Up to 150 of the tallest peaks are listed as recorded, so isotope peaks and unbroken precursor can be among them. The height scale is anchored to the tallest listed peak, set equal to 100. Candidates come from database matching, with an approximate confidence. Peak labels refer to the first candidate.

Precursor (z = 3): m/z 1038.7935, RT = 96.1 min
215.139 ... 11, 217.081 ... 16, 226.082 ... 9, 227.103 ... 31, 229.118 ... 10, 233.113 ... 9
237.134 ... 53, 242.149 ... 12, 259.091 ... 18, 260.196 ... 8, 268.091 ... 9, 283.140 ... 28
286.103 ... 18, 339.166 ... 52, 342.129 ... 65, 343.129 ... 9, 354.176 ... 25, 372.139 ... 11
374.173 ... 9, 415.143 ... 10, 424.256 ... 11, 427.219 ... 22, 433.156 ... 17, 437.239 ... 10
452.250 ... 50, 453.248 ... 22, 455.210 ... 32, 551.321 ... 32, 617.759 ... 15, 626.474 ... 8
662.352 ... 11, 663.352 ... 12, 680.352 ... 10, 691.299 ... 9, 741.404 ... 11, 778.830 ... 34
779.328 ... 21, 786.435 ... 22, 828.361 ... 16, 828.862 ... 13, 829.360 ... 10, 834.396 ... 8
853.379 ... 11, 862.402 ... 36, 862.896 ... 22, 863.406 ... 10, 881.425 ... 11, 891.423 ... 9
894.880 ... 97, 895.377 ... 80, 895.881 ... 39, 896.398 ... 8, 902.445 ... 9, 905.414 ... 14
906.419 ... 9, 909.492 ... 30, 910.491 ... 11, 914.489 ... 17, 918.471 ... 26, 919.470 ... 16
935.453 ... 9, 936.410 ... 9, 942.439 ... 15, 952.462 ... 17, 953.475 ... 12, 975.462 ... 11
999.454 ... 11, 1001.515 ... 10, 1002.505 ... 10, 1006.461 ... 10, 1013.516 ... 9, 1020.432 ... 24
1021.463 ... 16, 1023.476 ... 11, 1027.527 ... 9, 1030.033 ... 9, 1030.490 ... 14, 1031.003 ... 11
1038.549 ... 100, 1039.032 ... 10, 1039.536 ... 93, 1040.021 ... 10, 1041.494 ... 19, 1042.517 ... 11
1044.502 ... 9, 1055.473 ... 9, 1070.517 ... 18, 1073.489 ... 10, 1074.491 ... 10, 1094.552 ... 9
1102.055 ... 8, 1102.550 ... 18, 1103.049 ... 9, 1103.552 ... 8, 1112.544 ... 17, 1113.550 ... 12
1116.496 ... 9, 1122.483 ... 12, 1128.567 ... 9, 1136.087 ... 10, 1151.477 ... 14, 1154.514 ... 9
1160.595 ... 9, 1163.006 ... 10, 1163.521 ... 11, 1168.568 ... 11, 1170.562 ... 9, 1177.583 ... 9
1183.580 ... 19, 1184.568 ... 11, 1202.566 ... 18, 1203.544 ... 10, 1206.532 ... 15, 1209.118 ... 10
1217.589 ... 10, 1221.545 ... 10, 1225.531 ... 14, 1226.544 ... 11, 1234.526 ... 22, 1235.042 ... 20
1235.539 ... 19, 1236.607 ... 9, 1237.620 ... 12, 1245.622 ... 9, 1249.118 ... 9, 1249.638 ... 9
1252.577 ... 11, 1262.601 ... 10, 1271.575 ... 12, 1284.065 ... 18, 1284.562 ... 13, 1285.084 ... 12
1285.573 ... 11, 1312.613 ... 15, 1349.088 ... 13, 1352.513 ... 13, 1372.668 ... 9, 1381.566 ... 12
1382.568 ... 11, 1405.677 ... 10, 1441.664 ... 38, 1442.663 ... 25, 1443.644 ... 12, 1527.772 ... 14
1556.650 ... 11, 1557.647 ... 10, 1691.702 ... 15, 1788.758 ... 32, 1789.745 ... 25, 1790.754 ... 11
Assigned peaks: 1041.494 (y10) | 237.134 (b2) | 905.414 (b8) | 1020.432 (b9) | 1151.477 (b10) | 1381.566 (b12) | 691.299 (b12 2+) | 1234.526 (b22 2+) | 1284.065 (b23 2+) | 227.103 (y2-H2O) | 1023.476 (y10-H2O) | 1203.544 (y22-H2O 2+) | 617.759 (b11-H2O 2+) | 1225.531 (b22-H2O 2+) | 906.419 (b8 iso1) | 1284.562 (b23 2+ iso1) | 1382.568 (b12 iso1)
Proposed peptide: HVPNNEDVDMTELGDLFM[Oxidation]HLSGVESSEP (prob. 90%)
Modified residues: oxidation on M18
Error: -0.2 ppm
Share of listed intensity explained: 12%
Bonds covered: 8 of 27
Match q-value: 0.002
Protein match: E3 ubiquitin-protein ligase makorin-2 (MKRN2, Q9H000)
Taxon: Homo sapiens
Order not fixed by the main ion series: H1-V2, P3-V8, T11-E12, L13-M18, H19-G22, E24-P28

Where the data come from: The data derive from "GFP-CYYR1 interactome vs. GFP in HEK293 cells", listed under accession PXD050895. Sample source (organism): Homo sapiens. Sample details: strain: HEK293; material: cell lysate; extract: GFP-Trap affinity pull-down. The peptides come from proteins digested with trypsin. The measurements used Q Exactive HF-X as the mass spectrometer and HCD for fragmentation.